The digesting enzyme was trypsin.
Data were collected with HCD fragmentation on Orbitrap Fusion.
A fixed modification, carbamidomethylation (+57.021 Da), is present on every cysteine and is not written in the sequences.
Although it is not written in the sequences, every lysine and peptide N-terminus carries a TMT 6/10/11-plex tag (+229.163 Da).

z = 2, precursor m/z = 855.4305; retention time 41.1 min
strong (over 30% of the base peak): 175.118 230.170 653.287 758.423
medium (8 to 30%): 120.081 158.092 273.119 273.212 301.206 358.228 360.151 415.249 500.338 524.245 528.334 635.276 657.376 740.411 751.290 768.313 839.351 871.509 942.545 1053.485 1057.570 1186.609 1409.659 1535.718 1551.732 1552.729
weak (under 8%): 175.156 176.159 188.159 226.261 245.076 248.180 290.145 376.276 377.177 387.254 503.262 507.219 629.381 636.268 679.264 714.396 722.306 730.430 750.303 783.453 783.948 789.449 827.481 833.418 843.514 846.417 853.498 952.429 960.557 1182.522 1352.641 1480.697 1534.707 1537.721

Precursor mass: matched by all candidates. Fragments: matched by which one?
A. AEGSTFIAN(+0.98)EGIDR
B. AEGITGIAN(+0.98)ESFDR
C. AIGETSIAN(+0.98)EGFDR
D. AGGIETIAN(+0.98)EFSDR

Choice D (AGGIETIAN(+0.98)EFSDR).

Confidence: 0.99
Explained peaks:
120.081,F immonium
158.092,y1-NH3+
175.118,y1+
230.170,whole tag
245.076,internal N(+0.98)E
273.119,y2-NH3+
273.212,a1+
290.145,y2+
301.206,b1+
358.228,b2+
360.151,y3-NH3+
377.177,y3+
387.254,a3+
415.249,b3+
500.338,a4+
507.219,y4-NH3+
524.245,y4+
528.334,b4+
629.381,a5+
635.276,y5-H2O+
653.287,y5+
657.376,b5+
730.430,a6+
740.411,b6-H2O+
750.303,y6-H2O+
751.290,y6-NH3+
758.423,b6+
768.313,y6+
839.351,y7+
843.514,a7+
846.417,precursor-H2O++
853.498,b7-H2O+
871.509,b7+
942.545,b8+
952.429,y8+
1053.485,y9+
1057.570,b9+
1182.522,y10+
1186.609,b10+
1352.641,y12+
1409.659,y13+